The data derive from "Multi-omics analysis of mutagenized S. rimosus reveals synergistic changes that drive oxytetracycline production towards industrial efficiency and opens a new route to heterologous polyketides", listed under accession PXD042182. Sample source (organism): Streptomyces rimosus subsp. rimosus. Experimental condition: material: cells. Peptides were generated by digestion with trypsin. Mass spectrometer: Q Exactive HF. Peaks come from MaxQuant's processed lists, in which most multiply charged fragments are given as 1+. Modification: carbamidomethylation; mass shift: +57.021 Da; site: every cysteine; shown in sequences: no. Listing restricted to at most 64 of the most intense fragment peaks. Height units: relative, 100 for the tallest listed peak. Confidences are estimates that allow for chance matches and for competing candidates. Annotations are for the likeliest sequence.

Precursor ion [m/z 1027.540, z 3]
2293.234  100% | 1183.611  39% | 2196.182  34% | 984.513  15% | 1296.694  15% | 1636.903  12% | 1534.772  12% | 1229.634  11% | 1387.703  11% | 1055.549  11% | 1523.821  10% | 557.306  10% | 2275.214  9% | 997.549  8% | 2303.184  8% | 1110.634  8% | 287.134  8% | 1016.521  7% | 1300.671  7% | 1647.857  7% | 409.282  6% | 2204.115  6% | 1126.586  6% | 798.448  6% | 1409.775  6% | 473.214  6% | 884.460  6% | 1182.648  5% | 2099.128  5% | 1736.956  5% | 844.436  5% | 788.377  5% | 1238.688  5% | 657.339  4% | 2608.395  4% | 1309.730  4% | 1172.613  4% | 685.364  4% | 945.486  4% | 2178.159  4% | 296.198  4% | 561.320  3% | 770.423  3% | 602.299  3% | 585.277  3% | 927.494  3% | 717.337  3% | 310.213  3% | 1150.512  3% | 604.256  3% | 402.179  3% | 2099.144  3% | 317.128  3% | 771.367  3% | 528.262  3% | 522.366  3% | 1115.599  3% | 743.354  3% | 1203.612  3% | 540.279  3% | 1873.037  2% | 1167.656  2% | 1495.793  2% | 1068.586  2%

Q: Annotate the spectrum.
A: 557.306 (y5) | 685.364 (y6) | 798.448 (y7) | 927.494 (y8) | 984.513 (y9) | 1055.549 (y10) | 1126.586 (y11) | 1183.611 (y12) | 1296.694 (y13) | 1409.775 (y14) | 1523.821 (y15) | 1636.903 (y16) | 1873.037 (y18) | 2099.128 (y20) | 2196.182 (y21) | 2293.234 (y22) | 1182.648 (y23^2+) | 2608.395 (y25) | 402.179 (b3) | 473.214 (b4) | 604.256 (b5) | 717.337 (b6) | 788.377 (b7) | 540.279 (y5-NH3) | 2178.159 (y21-H2O) | 2275.214 (y22-H2O) | 287.134 (internal TNA) | 317.128 (internal NAM) | 657.339 (internal PPPEHV)

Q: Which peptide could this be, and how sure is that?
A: WTNAMLAPPPEHVLNLIGAAGELQPVADR
Reliability: confident
Other contenders: none found

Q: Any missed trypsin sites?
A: No.